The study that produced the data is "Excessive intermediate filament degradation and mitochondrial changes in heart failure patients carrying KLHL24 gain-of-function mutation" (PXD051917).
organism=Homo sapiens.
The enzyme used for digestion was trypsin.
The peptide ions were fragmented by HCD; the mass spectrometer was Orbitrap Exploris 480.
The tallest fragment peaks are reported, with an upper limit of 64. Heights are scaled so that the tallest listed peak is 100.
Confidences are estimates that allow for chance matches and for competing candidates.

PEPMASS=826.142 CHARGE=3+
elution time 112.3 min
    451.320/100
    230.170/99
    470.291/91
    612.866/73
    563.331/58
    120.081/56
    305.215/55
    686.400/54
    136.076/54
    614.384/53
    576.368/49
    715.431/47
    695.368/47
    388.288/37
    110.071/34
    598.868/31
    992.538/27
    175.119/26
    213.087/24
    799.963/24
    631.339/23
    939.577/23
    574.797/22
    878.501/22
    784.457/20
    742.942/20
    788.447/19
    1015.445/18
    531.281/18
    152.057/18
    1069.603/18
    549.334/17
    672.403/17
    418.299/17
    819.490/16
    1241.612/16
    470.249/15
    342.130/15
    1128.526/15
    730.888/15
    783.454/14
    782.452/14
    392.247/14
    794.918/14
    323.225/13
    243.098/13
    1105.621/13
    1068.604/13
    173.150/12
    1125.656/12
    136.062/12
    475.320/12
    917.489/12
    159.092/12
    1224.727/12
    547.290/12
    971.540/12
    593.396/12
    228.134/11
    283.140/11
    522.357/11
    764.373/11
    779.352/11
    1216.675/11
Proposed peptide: (+304.21)-SK(+304.21)DWVFLNYTYK(+304.21) - confident
Modified residues: a TMTpro tag on the N-terminus, a TMTpro tag on K2 and a TMTpro tag on K12 | Calculated monoisotopic mass: 2475.3984 Da | Matched intensity: 49% | From protein: Serine/threonine-protein kinase 38-like (STK38L, Q9Y2H1) | Protein positions: 433-444 | Protein's organism: Homo sapiens | Measured neutral mass: 2475.404 Da | Order not shown by the fragments: K2-D3
Peak annotations: 120.081: imm F; 136.076: imm Y; 159.092: imm W; 228.134: int LN; 305.215: whole tag; 392.247: b1; 451.320: y1; 470.291: b3 2+; 563.331: b4 2+; 612.866: b5 2+; 614.384: y2; 686.400: b6 2+; 715.431: y3; 742.942: b7 2+; 799.963: b8 2+; 878.501: y4; 939.577: b3; 992.538: y5; 1105.621: y6; 1125.656: b4; 1224.727: b5